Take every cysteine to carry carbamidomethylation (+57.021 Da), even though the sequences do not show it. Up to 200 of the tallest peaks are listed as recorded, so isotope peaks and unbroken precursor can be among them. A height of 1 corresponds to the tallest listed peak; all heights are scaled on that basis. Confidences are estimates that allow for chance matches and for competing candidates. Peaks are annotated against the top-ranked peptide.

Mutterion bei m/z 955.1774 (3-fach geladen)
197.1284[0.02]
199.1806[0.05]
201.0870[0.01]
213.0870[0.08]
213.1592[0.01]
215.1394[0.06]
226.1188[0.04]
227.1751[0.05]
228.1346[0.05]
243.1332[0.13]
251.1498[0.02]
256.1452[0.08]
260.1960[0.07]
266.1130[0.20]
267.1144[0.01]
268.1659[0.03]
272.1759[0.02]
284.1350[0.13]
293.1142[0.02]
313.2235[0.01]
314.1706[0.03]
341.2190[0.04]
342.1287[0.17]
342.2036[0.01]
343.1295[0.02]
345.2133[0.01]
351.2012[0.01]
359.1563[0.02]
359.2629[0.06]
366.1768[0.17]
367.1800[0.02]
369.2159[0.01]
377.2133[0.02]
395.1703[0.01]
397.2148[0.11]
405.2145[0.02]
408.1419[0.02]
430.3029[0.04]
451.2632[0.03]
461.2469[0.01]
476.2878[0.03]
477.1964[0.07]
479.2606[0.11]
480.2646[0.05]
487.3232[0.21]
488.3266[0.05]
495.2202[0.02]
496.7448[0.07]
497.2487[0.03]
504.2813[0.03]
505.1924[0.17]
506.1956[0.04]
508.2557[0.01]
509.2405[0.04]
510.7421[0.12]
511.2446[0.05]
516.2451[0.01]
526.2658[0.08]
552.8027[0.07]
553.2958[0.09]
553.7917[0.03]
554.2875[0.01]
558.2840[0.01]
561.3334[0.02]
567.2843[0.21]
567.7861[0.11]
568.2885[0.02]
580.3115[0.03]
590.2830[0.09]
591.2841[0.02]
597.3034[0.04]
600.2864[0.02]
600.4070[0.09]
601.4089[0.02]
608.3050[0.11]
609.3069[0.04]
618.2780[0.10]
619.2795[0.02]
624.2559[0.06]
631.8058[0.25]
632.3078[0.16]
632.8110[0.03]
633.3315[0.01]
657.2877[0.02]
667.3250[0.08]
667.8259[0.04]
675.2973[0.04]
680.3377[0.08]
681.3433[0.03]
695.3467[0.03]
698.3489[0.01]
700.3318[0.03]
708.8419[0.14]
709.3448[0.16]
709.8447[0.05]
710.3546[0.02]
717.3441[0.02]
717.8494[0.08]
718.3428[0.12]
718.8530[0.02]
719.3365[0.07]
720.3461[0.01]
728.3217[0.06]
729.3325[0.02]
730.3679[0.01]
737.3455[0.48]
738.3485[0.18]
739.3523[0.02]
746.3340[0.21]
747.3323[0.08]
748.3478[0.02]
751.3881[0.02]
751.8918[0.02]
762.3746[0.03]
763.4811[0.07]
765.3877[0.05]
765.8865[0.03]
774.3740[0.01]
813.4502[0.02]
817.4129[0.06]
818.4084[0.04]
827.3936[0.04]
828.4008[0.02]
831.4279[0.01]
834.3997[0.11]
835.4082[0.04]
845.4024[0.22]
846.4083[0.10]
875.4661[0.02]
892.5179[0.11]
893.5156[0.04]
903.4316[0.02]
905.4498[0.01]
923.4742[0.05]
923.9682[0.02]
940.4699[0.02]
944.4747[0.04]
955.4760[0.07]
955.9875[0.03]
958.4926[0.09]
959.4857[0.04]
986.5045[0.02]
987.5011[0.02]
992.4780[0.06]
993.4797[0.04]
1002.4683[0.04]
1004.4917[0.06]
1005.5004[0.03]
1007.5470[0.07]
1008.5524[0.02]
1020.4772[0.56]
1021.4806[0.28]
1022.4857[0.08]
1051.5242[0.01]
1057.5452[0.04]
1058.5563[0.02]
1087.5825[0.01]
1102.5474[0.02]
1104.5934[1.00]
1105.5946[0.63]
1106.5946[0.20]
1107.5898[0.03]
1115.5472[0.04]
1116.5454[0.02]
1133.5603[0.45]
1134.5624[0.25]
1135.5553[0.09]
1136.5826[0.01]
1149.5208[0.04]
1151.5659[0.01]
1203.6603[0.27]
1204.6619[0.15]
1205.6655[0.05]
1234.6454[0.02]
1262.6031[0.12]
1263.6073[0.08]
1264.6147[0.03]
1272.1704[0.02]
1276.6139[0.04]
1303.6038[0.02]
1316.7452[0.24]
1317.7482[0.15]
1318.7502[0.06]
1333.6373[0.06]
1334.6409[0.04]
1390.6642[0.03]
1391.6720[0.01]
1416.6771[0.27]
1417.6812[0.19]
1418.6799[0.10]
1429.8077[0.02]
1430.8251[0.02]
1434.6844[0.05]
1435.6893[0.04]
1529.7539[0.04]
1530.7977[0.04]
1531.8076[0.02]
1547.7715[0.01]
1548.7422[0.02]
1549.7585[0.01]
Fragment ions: no ion series assigned
First choice: no confident match

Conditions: The biological material was derived from Hyphomicrobium sp. MC8b. Conditions of this sample: strain: MC8b; material: cells; medium: mineral minimal medium; time: exponential phase; genome: PRJEB40967. Peptides were produced with trypsin as the protease. MS/MS acquired on Q Exactive HF.